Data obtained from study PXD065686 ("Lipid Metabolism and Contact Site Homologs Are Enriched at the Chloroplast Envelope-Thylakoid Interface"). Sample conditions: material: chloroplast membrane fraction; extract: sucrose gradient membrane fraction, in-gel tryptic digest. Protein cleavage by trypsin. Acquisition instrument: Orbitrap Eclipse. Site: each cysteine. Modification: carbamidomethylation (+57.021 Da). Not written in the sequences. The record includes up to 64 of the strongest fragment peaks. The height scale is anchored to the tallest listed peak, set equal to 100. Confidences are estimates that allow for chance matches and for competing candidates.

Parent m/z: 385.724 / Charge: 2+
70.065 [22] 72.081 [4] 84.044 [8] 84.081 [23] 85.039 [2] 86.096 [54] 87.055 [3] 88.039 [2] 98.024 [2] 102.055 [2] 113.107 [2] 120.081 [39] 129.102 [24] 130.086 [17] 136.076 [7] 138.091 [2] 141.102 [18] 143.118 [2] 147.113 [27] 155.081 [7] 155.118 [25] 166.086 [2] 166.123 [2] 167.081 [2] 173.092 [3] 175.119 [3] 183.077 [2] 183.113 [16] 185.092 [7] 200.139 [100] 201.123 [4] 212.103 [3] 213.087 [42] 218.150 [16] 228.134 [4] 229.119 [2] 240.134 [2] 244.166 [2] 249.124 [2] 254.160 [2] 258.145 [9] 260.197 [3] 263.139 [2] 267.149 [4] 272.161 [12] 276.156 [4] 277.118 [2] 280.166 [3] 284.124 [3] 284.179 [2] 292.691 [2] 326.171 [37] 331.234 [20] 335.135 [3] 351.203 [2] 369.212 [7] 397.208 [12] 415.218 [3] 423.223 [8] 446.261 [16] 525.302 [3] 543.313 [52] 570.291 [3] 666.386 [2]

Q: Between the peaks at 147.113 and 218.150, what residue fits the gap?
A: A difference of 71.037 is observed; it matches alanine (A), residue mass 71.037.

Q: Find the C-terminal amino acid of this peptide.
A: Lysine (K)

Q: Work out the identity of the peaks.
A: 147.113: y1 +K | 218.150: y2 +A | 331.234: y3 +L | 446.261: y4 +D | 543.313: y5 +P | 272.161: y5²⁺ | 228.134: b2 +NI | 129.102: y1-H2O | 130.086: y1-NH3 | 201.123: y2-NH3 | 525.302: y5-H2O | 87.055: a1 | 200.139: a2 | 185.092: int. PD-CO | 213.087: int. PD | 229.119: int. DL | 326.171: int. IPD | 397.208: int. PDLA | 70.065: P immonium | 84.081: K-NH3 immonium | 86.096: L/I immonium | 88.039: D immonium

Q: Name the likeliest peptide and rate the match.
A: NIPDLAK (99%)

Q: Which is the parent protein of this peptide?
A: AB hydrolase-1 domain-containing protein (KIW84_022624, A0A9D5BB88, Pisum sativum), residues 95 to 101.

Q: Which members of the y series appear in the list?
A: y1, y2, y3, y4 and y5.

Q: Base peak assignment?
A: Peak at m/z 200.139, assigned a2: the first 2 residues (NI), charge 1+, minus CO.